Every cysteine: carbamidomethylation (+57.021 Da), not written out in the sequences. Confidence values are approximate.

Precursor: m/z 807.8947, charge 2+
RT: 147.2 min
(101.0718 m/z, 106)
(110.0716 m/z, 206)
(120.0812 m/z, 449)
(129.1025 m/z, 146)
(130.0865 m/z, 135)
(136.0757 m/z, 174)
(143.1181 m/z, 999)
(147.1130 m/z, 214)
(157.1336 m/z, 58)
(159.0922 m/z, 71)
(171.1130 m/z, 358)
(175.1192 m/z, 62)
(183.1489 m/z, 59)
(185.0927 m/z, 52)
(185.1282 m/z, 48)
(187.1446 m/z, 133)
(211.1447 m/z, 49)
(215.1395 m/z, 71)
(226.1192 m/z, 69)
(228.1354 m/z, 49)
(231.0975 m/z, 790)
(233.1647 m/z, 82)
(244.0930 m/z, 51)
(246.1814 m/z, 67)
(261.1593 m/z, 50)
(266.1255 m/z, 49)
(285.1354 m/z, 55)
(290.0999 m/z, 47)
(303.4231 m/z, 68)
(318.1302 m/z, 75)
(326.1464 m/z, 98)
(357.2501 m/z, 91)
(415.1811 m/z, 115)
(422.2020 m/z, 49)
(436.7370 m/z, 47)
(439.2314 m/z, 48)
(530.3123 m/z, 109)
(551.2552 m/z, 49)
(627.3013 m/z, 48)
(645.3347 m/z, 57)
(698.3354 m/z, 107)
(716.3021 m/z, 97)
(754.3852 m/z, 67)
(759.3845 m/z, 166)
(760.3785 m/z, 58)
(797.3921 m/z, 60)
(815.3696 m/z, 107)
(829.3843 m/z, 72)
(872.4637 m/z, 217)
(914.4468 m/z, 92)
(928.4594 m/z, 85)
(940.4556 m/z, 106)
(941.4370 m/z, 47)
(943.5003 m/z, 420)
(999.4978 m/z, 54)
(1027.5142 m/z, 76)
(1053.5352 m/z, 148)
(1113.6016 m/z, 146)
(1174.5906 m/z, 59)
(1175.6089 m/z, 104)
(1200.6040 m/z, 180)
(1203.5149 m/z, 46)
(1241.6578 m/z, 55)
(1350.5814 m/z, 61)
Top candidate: FLLDHQGELFPSPD, 99%
Molecular formula: C75H107N17O23
Monoisotopic mass: 1613.7726 Da
Precursor error: +1.4 ppm
Backbone bonds with an ion: 7 of 13
Species: Homo sapiens
Precursor neutral mass: 1613.775 Da
Termini: one end was not made by the enzyme
Assignments:
(101.0718 m/z, 106) [immonium Q]
(110.0716 m/z, 206) [immonium H]
(120.0812 m/z, 449) [immonium F]
(129.1025 m/z, 146) [none]
(130.0865 m/z, 135) [none]
(136.0757 m/z, 174) [none]
(143.1181 m/z, 999) [none]
(147.1130 m/z, 214) [none]
(157.1336 m/z, 58) [none]
(159.0922 m/z, 71) [none]
(171.1130 m/z, 358) [none]
(175.1192 m/z, 62) [none]
(183.1489 m/z, 59) [none]
(185.0927 m/z, 52) [none]
(185.1282 m/z, 48) [none]
(187.1446 m/z, 133) [none]
(211.1447 m/z, 49) [none]
(215.1395 m/z, 71) [none]
(226.1192 m/z, 69) [none]
(228.1354 m/z, 49) [none]
(231.0975 m/z, 790) [y2]
(233.1647 m/z, 82) [a2]
(244.0930 m/z, 51) [none]
(246.1814 m/z, 67) [none]
(261.1593 m/z, 50) [b2]
(266.1255 m/z, 49) [none]
(285.1354 m/z, 55) [none]
(290.0999 m/z, 47) [none]
(303.4231 m/z, 68) [none]
(318.1302 m/z, 75) [y3]
(326.1464 m/z, 98) [none]
(357.2501 m/z, 91) [none]
(415.1811 m/z, 115) [y4]
(422.2020 m/z, 49) [none]
(436.7370 m/z, 47) [none]
(439.2314 m/z, 48) [none]
(530.3123 m/z, 109) [none]
(551.2552 m/z, 49) [none]
(627.3013 m/z, 48) [none]
(645.3347 m/z, 57) [none]
(698.3354 m/z, 107) [none]
(716.3021 m/z, 97) [none]
(754.3852 m/z, 67) [b6]
(759.3845 m/z, 166) [none]
(760.3785 m/z, 58) [none]
(797.3921 m/z, 60) [none]
(815.3696 m/z, 107) [none]
(829.3843 m/z, 72) [none]
(872.4637 m/z, 217) [none]
(914.4468 m/z, 92) [none]
(928.4594 m/z, 85) [none]
(940.4556 m/z, 106) [b8]
(941.4370 m/z, 47) [none]
(943.5003 m/z, 420) [none]
(999.4978 m/z, 54) [none]
(1027.5142 m/z, 76) [none]
(1053.5352 m/z, 148) [b9]
(1113.6016 m/z, 146) [none]
(1174.5906 m/z, 59) [none]
(1175.6089 m/z, 104) [none]
(1200.6040 m/z, 180) [b10]
(1203.5149 m/z, 46) [none]
(1241.6578 m/z, 55) [none]
(1350.5814 m/z, 61) [none]

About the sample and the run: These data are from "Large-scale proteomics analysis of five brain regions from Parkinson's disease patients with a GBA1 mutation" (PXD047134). Sampled organism(s): Homo sapiens. Sample details: material: brain tissue; clinical group: idiopathic Parkinson's disease. The protein sample was treated with trypsin for digestion. Setup: Q Exactive HF, HCD.